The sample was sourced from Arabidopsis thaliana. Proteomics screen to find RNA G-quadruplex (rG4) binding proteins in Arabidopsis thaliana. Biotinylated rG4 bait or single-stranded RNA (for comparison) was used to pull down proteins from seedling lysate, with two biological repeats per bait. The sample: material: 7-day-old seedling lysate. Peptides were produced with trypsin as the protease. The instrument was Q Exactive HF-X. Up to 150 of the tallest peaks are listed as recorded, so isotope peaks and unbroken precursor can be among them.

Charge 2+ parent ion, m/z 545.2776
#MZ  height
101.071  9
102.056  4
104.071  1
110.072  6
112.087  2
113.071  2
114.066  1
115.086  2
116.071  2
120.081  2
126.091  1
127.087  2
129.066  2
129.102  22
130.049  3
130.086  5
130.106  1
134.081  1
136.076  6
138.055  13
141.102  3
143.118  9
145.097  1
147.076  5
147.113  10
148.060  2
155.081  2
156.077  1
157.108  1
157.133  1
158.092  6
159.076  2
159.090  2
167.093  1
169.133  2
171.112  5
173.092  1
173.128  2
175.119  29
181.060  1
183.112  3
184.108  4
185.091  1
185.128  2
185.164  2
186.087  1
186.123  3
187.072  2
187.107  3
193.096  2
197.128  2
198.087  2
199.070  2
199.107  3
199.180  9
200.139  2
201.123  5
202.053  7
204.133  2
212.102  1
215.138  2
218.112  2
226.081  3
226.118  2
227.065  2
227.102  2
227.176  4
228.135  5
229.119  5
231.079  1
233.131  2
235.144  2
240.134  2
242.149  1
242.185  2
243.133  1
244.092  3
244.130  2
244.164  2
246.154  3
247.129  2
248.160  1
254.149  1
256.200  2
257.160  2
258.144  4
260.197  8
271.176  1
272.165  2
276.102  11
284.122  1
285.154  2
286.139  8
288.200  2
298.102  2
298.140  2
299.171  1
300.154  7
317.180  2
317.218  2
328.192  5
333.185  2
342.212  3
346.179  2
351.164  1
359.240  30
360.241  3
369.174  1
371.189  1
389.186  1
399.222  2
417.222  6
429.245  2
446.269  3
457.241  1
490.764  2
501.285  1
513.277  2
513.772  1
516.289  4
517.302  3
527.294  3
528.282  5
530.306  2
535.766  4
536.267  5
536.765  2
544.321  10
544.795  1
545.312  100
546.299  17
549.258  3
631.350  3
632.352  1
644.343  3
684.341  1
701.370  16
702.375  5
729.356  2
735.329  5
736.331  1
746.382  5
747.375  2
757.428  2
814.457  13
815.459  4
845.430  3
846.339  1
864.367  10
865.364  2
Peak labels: 175.119 is y1; 346.179 is y4; 417.222 is y5; 516.289 is y6; 644.343 is y7; 701.370 is y8; 814.457 is y9; 129.066 is b1; 276.102 is b2; 389.186 is b3; 157.108 is y1-18; 158.092 is y1-17; 684.341 is y8-17; 399.222 is y9-17^2+; 212.102 is b2-64; 101.071 is a1; 513.277 is precursor-64^2+; 536.267 is precursor-18^2+; 186.087 is int(AGG); 228.135 is int(VAG); 285.154 is int(GQV); 299.171 is int(IGQ); 112.087 is imm(R-17); 536.765 is precursor-18^2+ iso1; 702.375 is y8 iso1; 815.459 is y9 iso1
Peptide call: (+57.02)-AM(+15.99)IGQVAGGGR
Probability: 90%
Modifications: carbamidomethylation on the N-terminus and oxidation on M2; Precursor mass error: +0.9 ppm; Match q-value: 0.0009; Measured neutral mass: 1088.541 Da